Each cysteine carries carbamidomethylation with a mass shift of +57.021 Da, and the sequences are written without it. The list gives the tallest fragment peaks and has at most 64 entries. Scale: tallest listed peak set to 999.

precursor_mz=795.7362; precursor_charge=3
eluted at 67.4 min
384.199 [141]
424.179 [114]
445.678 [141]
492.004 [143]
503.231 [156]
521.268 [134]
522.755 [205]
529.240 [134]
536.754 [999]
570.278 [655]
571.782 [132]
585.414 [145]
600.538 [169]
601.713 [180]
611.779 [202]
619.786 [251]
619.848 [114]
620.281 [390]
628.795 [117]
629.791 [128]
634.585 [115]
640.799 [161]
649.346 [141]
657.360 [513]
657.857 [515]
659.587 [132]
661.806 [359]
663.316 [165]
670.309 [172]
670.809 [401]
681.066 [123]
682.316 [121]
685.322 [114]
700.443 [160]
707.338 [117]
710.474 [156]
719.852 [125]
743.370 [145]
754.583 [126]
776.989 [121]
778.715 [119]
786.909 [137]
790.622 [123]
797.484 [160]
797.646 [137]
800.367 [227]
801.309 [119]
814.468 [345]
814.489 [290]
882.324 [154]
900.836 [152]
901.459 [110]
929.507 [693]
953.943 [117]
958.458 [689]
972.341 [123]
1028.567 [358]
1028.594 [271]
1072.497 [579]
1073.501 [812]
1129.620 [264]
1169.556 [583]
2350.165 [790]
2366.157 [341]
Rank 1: [-17.0265]-QHIAHPQYNPSTVDNDIALLR
Probability correct: 0.99
PTMs: cyclisation to pyroglutamate on the N-terminus; Formula: C105H161N31O33; Intensity explained: 50%; Neutral mass: 2384.187 Da; Residues whose order the peaks leave open: Q1-H5, P6-Y8, I17-R21
Identified fragments: b_9(2+) = 536.754 | b_5 = 570.278 | y_5 = 585.414 | b_11-H2O(2+) = 619.786 | b_11-NH3(2+) = 620.281 | b_11(2+) = 628.795 | y_12(2+) = 657.360 | y_12(2+)+i = 657.857 | b_12-H2O(2+) = 670.309 | b_12-NH3(2+) = 670.809 | y_6 = 700.443 | b_13-H2O(2+) = 719.852 | y_14-H2O(2+) = 786.909 | y_7 = 814.468 | y_8 = 929.507 | b_8 = 958.458 | y_9 = 1028.567 | b_9 = 1072.497 | y_10 = 1129.620 | b_10 = 1169.556

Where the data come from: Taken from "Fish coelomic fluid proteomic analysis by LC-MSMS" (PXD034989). Proteins were digested with trypsin. Instrument for these spectra: timsTOF Pro.